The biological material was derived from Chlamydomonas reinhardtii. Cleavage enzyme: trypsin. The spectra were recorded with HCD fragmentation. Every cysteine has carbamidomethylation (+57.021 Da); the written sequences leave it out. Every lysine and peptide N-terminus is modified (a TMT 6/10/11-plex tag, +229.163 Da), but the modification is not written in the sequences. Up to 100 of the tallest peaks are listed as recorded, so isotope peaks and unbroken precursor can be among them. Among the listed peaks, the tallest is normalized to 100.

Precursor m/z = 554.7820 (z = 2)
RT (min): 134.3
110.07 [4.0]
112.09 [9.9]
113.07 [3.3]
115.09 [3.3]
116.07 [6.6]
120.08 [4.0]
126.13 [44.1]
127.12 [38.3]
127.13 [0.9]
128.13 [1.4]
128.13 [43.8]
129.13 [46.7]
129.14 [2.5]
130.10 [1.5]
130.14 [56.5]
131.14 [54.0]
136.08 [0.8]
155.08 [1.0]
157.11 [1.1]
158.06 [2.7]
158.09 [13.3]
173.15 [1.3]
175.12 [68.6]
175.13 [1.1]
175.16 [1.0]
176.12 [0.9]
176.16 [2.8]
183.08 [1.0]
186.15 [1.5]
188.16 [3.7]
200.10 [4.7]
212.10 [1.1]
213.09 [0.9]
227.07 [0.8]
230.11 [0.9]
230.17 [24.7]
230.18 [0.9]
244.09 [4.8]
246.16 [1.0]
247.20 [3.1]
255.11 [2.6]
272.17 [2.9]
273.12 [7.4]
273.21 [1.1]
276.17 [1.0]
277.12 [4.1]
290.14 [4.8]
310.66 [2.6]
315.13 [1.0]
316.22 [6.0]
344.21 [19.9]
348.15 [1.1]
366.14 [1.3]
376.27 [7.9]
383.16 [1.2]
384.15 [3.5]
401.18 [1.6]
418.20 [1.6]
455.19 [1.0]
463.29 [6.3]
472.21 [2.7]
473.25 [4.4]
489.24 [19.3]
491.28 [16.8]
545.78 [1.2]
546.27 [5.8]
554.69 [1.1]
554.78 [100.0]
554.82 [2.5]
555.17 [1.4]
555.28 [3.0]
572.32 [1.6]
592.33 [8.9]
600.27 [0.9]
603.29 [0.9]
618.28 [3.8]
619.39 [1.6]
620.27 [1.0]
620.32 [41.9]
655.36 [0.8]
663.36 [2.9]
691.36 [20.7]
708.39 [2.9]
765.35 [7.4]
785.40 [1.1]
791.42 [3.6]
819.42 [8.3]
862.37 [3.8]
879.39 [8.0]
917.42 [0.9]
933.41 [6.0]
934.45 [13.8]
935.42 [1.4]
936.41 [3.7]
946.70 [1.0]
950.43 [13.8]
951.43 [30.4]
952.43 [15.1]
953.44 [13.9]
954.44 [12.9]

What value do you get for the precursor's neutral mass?
Computed: 1107.549 Da. Method: (m/z − 1.00728) × 2.

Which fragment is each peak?
ion	m/z
imm. R-NH3	112.09
imm. F	120.08
reporter	126.13
reporter	127.12
reporter	127.13
reporter	128.13
reporter	128.13
reporter	129.13
reporter	129.14
reporter	130.14
reporter	131.14
y1-H2O	157.11
y1-NH3	158.09
y1	175.12
y1 isotope	176.12
AQ internal	200.10
cleaved tag	230.17
QD internal	244.09
y2-NH3	273.12
FE internal	277.12
y2	290.14
AQD internal	315.13
a1	316.22
b1	344.21
FEA internal	348.15
y3-NH3	401.18
y3	418.20
a2	463.29
y4-NH3	472.21
y4	489.24
b2	491.28
precursor-H2O++	545.78
precursor-NH3++	546.27
precursor++	554.78
precursor++ isotope	555.28
a3	592.33
y5-H2O	600.27
b3-NH3	603.29
y5	618.28
b3	620.32
a4	663.36
b4	691.36
y6	765.35
a5	791.42
b5	819.42
b6-NH3	917.42
b6	934.45

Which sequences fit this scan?
NFEAQDR, secure, 99%

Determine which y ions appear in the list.
y1, y2, y3, y4, y5 and y6.